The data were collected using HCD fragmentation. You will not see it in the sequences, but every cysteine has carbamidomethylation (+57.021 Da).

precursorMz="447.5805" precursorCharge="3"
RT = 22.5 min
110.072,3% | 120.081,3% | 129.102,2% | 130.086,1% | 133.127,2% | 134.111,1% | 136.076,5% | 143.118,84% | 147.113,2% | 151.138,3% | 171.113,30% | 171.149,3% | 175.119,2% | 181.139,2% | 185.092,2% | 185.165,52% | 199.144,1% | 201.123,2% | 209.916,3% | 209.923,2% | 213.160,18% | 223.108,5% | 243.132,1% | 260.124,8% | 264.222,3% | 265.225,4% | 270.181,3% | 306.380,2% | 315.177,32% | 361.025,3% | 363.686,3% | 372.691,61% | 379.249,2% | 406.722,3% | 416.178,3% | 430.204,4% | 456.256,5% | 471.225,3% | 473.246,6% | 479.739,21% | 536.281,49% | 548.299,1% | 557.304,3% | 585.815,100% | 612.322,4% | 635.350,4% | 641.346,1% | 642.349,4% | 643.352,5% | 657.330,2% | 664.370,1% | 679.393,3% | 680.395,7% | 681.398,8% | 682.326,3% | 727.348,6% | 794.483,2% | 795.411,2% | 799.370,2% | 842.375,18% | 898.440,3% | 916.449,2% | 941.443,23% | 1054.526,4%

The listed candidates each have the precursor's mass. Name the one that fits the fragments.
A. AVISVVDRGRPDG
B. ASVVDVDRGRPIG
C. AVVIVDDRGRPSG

C: AVVIVDDRGRPSG. Match counts for b and y ions: 4 for A, 1 for B and 11 for C.

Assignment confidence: almost certain, 99%
Assigned peaks: 260.124 is y3+ | 473.246 is y5+ | 315.177 is y6++ | 372.691 is y7++ | 430.204 is y8++ | 479.739 is y9++ | 536.281 is y10++ | 585.815 is y11++ | 635.350 is y12++ | 171.113 is b2+ | 270.181 is b3+ | 612.322 is y6-NH3+ | 727.348 is y7-NH3+ | 363.686 is y7-H2O++ | 842.375 is y8-NH3+ | 941.443 is y9-NH3+ | 471.225 is y9-NH3++ | 1054.526 is y10-NH3+ | 143.118 is a2+ | 171.149 is VV-CO internal | 185.092 is PS internal | 185.165 is VI-CO internal | 199.144 is VV internal | 213.160 is VI internal